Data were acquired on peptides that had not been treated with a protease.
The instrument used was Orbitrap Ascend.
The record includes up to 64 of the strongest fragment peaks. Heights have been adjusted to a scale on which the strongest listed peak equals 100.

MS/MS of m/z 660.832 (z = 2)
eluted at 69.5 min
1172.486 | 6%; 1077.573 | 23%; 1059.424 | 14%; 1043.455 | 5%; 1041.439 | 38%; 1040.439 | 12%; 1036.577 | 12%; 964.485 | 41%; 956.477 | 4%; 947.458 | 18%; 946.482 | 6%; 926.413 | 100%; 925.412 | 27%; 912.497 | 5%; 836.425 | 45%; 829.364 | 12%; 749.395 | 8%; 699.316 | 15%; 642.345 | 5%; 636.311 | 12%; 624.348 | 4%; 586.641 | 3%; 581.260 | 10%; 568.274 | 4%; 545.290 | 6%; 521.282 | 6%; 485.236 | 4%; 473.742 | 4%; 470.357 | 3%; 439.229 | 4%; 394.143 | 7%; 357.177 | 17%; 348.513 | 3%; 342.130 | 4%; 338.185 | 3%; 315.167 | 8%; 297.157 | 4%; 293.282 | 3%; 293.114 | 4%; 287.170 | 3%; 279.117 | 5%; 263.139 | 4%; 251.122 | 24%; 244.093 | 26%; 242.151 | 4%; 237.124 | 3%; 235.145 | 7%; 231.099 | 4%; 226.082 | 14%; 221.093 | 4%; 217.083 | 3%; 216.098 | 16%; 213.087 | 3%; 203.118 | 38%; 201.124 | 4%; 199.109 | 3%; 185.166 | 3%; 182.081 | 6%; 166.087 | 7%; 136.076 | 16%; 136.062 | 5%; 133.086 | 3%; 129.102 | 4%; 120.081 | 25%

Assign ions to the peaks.
| m/z | ion |
|---|---|
| 836.425 | y7 |
| 964.485 | y8 |
| 244.093 | b2 |
| 120.081 | immonium F |
| 1077.573 | y9 |
| 947.458 | y8-NH3 |
| 357.177 | b3 |
| 216.098 | a2 |
| 226.082 | b2-H2O |
| 636.311 | y5 |
| 749.395 | y6 |
| 166.087 | y1 |
| 521.282 | y4 |
| 946.482 | y8-H2O |
| 956.477 | b8 |
| 485.236 | b4 |
| 473.742 | y8-H2O++ |
| 237.124 | y2 |

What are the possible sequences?
NEIQSIDRQAF
Posterior probability: 99%
Probable second peptide in the scan: FMDPEMETRY/2 at m/z 659.78, with y1 182.081, b2 279.117, y2 338.185, b3 394.143, y3 439.229, y4 568.274, y5 699.316, y7 925.412, y8 1040.439